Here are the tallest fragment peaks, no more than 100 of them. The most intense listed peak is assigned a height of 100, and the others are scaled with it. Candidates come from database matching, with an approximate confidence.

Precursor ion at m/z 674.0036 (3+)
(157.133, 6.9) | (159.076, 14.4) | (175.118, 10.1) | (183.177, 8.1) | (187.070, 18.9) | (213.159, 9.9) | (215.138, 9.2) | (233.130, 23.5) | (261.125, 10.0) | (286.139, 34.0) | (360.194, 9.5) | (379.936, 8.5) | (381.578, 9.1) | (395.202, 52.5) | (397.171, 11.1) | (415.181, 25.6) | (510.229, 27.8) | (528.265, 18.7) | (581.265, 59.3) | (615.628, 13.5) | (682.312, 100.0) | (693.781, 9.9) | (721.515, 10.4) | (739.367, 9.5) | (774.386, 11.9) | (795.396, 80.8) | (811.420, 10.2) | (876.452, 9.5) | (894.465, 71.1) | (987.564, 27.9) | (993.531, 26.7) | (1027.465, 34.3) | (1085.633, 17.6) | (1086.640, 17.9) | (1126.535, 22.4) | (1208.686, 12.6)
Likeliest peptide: DAVELGQDQAVVLTADGYR
Estimated probability: 0.99
Mods: none; Chemical formula: C86H138N24O32; Monoisotopic mass: 2018.9909 Da; Precursor error: -1.0 ppm; Intensity explained: 75%; Bond coverage: 12 of 18; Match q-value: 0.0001; Measured neutral mass: 2018.989 Da
Ions assigned:
- y6, 682.31
- y7, 795.40
- y8, 894.47
- y5, 581.27
- y3, 395.20
- b10, 1027.47
- b3, 286.14
- y4, 510.23
- y9, 993.53
- b4, 415.18
- b11, 1126.54
- b2, 187.07
- b5, 528.27
- a2, 159.08
- b4-H2O, 397.17
- y1, 175.12
- internal VL, 213.16
- y8-H2O, 876.45
- internal LT, 215.14

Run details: This one is from Mycolicibacterium smegmatis. Recorded for this sample: material: cells; genotype: ApeB-FLAG; treatment: anhydrotetracycline induction; dose: 10 ng/mL anhydrotetracycline; time: stationary phase (24 h); medium: Middlebrook 7H9 with 0.2% glycerol and 0.05% Tween 80; extract: anti-FLAG immunoprecipitation eluate. The protease used was trypsin. Instrument: Orbitrap Fusion Lumos; fragmentation: HCD.